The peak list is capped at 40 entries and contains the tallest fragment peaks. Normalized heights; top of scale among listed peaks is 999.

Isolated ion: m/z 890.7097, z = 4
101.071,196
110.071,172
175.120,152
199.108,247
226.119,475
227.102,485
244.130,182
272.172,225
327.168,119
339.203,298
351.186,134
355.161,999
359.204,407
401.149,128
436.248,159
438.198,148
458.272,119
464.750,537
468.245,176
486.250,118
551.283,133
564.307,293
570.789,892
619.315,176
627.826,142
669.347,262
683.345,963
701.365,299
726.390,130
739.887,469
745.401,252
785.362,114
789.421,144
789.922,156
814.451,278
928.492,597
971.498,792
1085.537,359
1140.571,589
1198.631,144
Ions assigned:
Q immonium 101.071
H immonium 110.071
y1 175.120
internal-PE-CO 199.108
internal-PQ 226.119
internal-PE 227.102
y2 272.172
internal-PQL 339.203
b3²⁺ 351.186
internal-PEQ 355.161
y3 359.204
internal-PEC[Propionamide] 401.149
b1 436.248
internal-PDPQ 438.198
y4 458.272
b5²⁺ 464.750
internal-PEQI 468.245
y8²⁺ 486.250
internal-PDPQL 551.283
b2 564.307
b7²⁺ 570.789
b8²⁺ 619.315
b9²⁺ 683.345
b3 701.365
b10²⁺ 739.887
y6 745.401
b11²⁺ 789.421
b11²⁺ iso1 789.922
b4 814.451
b5 928.492
y8 971.498
y9 1085.537
b7 1140.571
y10 1198.631
Shortlist:
* [iTRAQ8plex]-MQHLNPDPQLVPEQITTDINPEC[Propionamide]LVSPR: leaning, 75%
* anything else: doubtful, 25%

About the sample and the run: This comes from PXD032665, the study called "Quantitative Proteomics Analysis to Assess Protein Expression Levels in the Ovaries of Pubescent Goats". Material from Capra hircus was analysed. Conditions of this sample: strain: Anhui white goat; material: ovary; itraq mix: prepubertal and pubertal ovaries. The proteins had been digested by trypsin. The instrument in this experiment was Q Exactive HF.